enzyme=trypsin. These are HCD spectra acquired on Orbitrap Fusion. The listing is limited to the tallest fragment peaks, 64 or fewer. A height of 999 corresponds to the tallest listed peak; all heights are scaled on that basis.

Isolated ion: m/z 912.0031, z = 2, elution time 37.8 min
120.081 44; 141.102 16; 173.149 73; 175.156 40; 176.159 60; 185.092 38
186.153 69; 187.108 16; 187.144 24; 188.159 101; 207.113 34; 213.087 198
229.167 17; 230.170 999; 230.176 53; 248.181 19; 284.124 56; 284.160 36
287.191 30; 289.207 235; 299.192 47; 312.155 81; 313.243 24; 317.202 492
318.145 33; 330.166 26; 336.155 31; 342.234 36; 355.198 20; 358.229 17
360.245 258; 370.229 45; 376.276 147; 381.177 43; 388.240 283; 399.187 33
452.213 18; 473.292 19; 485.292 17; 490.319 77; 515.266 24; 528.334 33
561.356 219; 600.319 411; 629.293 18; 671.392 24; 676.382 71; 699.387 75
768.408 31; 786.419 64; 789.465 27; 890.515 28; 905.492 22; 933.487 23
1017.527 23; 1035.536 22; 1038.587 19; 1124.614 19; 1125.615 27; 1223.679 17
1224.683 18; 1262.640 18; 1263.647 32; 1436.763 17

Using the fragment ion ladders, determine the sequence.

The neutral mass calculated from the precursor m/z 912.0031 and charge 2+ is 1821.992 Da.

Take water plus a proton (19.018) as the start and read the y series from the C-terminus:
y1 376.276: +357.258 = K(+229.16)
y2 490.319: +114.043 = N
y3 561.356: +71.037 = A
y4 676.382: +115.026 = D
y5 789.465: +113.083 = L/I
y6 890.515: +101.050 = T
y8 1124.614: +234.099 = a gap that could be A + Y, or F + S, or H + P
y9 1223.679: +99.065 = V
From the last y ion to the intact peptide (MH+): 599.32 = an unresolved gap

With a proton (1.007) as the starting point, the b ladder from the N-terminus reads:
b1 317.202: +316.195 = S with the terminal +229.16
b2 388.240: +71.038 = A
b3 485.292: +97.052 = P
b4 600.319: +115.027 = D
b5 699.387: +99.068 = V
b6 786.419: +87.032 = S
b7 933.487: +147.068 = F
b ion 1262.640: +329.153 = an unresolved gap
Delta (MH+ - H2O - last b): 542.35 = an unresolved gap

This spectrum was matched to [+229.1629]-SAPDVSFTIDANK[+229.1629], which has a computed mass of 1821.988 Da. These steps cannot tell L from I.

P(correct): 99%
Peaks accounted for: 120.081 is imm. F | 185.092 is internal PD-CO | 187.108 is internal VS | 213.087 is internal PD | 230.170 is tag ion | 284.124 is internal APD | 289.207 is a1 | 312.155 is internal PDV | 317.202 is b1 | 318.145 is internal SFT-H2O | 330.166 is internal TID | 336.155 is internal SFT | 360.245 is a2 | 370.229 is b2-H2O | 376.276 is y1 | 388.240 is b2 | 399.187 is internal PDVS | 473.292 is y2-NH3 | 485.292 is b3 | 490.319 is y2 | 561.356 is y3 | 600.319 is b4 | 671.392 is a5 | 676.382 is y4 | 699.387 is b5 | 768.408 is b6-H2O | 786.419 is b6 | 789.465 is y5 | 890.515 is y6 | 905.492 is a7 | 933.487 is b7 | 1124.614 is y8 | 1223.679 is y9 | 1224.683 is y9+i | 1262.640 is b10